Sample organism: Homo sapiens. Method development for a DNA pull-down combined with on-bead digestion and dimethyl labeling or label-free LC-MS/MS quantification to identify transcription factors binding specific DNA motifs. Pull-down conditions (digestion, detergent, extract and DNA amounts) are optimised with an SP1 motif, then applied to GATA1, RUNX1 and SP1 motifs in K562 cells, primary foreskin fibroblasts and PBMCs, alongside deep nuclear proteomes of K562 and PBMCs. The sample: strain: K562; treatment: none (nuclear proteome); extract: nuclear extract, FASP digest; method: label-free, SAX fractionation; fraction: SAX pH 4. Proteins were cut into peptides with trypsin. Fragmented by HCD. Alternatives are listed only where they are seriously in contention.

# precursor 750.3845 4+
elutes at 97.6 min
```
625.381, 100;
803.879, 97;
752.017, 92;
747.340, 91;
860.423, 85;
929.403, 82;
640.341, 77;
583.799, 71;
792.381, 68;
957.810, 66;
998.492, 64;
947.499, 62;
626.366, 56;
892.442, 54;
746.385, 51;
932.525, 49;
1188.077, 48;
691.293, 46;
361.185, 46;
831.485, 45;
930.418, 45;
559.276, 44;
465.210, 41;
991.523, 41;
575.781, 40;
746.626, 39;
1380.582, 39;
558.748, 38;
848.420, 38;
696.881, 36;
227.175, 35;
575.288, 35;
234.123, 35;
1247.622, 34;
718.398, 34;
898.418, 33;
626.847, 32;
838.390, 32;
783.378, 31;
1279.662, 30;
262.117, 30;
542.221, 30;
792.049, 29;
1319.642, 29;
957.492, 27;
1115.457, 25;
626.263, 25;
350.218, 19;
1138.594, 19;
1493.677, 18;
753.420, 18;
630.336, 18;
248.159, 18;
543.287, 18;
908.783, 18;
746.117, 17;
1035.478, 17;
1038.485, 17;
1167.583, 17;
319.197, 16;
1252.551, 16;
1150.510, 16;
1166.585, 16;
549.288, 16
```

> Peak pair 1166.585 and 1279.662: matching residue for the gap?
The residue mass of leucine or isoleucine (L/I) is 113.084, which matches the gap of 113.077.

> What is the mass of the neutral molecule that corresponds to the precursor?
Subtract 1.00728 from the m/z and multiply the result by 4: 2997.509 Da.

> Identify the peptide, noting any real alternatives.
KFVIHPESNNLIIIETDHN[+0.9840]AYTEATK
Chance of being right: 99%
Other possibilities: none

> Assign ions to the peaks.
{"y2": 248.159, "y3": 319.197, "internal VIH": 350.218, "internal PESNN": 542.221, "y5": 549.288, "b10-NH3^2": 575.288, "b10^2": 583.799, "b5": 625.381, "b11^2": 640.341, "b12^2": 696.881, "prec-NH3^4": 746.117, "y13^2": 747.340, "b13^2": 753.420, "y7": 783.378, "y21^3": 792.049, "y21^3 iso1": 792.381, "y14^2": 803.879, "y15^2": 860.423, "y8": 898.418, "y25^3": 957.492, "y9": 1035.478, "a10": 1138.594, "y10": 1150.510, "b10": 1166.585, "b10 iso1": 1167.583, "b11": 1279.662, "y12": 1380.582, "y13": 1493.677}

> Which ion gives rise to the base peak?
The peak at m/z 625.381 is b5: the first 5 residues (KFVIH), charge 1+.

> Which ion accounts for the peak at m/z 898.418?
mz=898.418; ion=y8; description=the last 8 residues (NAYTEATK), charge 1+

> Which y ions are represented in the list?
y2, y3, y5, y7, y8, y9, y10, y12, y13, y14, y15, y21 and y25.

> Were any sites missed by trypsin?
1 missed, following K1.